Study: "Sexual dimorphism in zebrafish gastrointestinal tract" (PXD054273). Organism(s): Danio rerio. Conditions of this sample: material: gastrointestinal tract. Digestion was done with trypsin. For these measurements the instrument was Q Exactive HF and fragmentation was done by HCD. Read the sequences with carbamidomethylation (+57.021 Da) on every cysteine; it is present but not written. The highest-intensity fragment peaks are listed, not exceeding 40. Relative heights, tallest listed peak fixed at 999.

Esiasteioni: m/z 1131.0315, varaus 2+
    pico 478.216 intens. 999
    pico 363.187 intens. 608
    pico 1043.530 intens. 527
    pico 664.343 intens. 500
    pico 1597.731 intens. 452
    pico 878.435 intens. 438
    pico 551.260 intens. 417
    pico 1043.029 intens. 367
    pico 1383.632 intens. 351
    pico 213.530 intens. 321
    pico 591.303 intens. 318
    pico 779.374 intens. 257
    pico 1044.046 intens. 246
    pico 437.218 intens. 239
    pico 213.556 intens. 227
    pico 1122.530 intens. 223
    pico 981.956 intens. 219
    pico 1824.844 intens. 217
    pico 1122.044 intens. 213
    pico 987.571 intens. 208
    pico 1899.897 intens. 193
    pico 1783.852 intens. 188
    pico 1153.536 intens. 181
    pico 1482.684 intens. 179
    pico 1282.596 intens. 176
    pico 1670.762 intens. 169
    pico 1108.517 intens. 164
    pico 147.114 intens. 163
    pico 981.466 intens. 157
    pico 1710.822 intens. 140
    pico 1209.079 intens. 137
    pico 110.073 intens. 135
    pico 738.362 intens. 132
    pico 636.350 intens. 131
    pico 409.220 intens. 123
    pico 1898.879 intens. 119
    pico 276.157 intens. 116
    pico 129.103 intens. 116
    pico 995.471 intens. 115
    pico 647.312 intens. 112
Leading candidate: LGEHNIDVTEGTEQFIN[Deamidated]SEK
ID confidence: 99%
Modifications: deamidation on N17; Molecular formula: C96H149N25O38; Mass error: -0.5 ppm; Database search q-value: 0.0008; Protein: trypsin (prss1, Q561Z7); Residues: 74-93; Protein's organism: Danio rerio; Order not fixed by the main ion series: L1-E3, G11-T12, E13-Q14
Matched peaks: 110.073: immonium H; 129.103: y1-H2O+; 147.114: y1+; 276.157: y2+; 363.187: y3+; 409.220: a4+; 437.218: b4+; 478.216: y4+; 551.260: b5+; 591.303: y5+; 636.350: a6+; 647.312: b6-NH3+; 664.343: b6+; 738.362: y6+; 779.374: b7+; 878.435: b8+; 981.466: y17++; 995.471: y8+; 1108.517: b10+; 1122.044: prec-H2O++; 1122.530: prec-NH3++; 1153.536: y10+; 1282.596: y11+; 1383.632: y12+; 1482.684: y13+; 1597.731: y14+; 1670.762: b15+; 1710.822: y15+; 1783.852: b16+; 1824.844: y16+; 1898.879: b17+; 1899.897: b17+ isotope